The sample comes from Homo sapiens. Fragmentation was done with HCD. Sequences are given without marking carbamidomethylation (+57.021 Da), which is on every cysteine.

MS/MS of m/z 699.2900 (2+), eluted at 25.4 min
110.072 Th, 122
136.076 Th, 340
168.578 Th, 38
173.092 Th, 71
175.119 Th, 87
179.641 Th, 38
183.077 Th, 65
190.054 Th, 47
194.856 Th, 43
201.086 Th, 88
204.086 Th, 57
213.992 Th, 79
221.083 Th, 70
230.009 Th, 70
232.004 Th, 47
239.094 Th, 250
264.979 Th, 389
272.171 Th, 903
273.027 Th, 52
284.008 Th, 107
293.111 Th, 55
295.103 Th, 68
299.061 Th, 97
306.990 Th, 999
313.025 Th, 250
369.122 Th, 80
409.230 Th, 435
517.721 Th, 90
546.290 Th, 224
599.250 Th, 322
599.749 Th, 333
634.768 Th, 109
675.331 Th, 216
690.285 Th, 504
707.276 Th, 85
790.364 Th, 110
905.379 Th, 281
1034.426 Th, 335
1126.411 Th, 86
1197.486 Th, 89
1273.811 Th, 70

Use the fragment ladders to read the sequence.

Precursor at m/z 699.2900 and 2+, hence neutral mass 1396.565 Da.

Reading from the C-terminal end, the y series starts at water plus a proton (19.018):
y1 175.119: +156.101 = R
y2 272.171: +97.052 = P
y3 409.230: +137.059 = H
y4 546.290: +137.060 = H
y5 675.331: +129.041 = E
y6 790.364: +115.033 = D
y7 905.379: +115.015 = D
y8 1034.426: +129.047 = E
y9 1197.486: +163.060 = Y
From the last y ion up to MH+: 200.09 = tentatively A + E, order unknown

The b ladder begins at 1.007 (a proton) and is read from the N-terminus:
b2 201.086: +200.079 = tentatively A + E, order unknown
b? 1126.411: +925.325 = an open gap
Remaining mass between the last b ion and MH+ - H2O: 253.15 = tentatively P + R, order unknown

These steps get as far as <gap 200.079>YEDDEHHPR, leaving the gaps open.

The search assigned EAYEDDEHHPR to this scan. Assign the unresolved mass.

The gap of 200.079 is EA, calculated 200.080.
Calculated mass 1396.564 Da; observed 1396.565 Da.

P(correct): 0.99
Annotated peaks:
imm. H	110.072
imm. Y	136.076
a2	173.092
y1	175.119
b2-H2O	183.077
b2	201.086
y2	272.171
internal-YE	293.111
y3	409.230
y8++	517.721
y4	546.290
y9++	599.250
y9++ M+1	599.749
y10++	634.768
y5	675.331
precursor-H2O++	690.285
y6	790.364
y7	905.379
y8	1034.426
b9	1126.411
y9	1197.486